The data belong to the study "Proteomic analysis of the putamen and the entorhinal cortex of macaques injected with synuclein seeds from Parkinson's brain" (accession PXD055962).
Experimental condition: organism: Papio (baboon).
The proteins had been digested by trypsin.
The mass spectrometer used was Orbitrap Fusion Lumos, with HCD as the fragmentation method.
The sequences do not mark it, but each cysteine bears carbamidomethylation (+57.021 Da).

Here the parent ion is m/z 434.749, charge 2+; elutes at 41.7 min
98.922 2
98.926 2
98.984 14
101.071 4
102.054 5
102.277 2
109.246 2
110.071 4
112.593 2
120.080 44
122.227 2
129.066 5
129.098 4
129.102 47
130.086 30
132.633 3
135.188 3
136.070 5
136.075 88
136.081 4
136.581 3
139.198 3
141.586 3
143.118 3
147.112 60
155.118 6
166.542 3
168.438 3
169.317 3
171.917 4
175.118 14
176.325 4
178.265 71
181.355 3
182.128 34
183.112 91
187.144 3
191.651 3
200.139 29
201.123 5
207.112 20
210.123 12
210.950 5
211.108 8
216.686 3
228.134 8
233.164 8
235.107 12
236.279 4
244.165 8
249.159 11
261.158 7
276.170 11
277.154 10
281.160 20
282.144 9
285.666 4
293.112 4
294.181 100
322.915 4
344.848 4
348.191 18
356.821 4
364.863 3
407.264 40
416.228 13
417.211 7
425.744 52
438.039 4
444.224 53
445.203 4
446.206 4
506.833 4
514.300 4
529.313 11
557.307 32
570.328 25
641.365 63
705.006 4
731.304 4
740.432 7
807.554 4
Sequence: QVAYIFK (almost certain)
PTMs: none | Monoisotopic mass: 867.4854 Da | Explained intensity: 66% | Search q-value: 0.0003 | Stretches of unproven order: none
Fragment assignments: a1 at 101.071; immonium F at 120.080; y1-H2O at 129.102; y1-NH3 at 130.086; immonium Y at 136.075; y1 at 147.112; a2 at 200.139; int. AY-CO at 207.112; b2-H2O at 210.123; b2-NH3 at 211.108; b2 at 228.134; int. IF-CO at 233.164; int. AY at 235.107; int. IF at 261.158; y2-H2O at 276.170; y2-NH3 at 277.154; b3-H2O at 281.160; b3-NH3 at 282.144; y4^2 at 285.666; y2 at 294.181; int. AYI at 348.191; y3 at 407.264; prec-H2O^2 at 425.744; b4-H2O at 444.224; b4-NH3 at 445.203; b5-H2O at 557.307; y4 at 570.328; y5 at 641.365; y6 at 740.432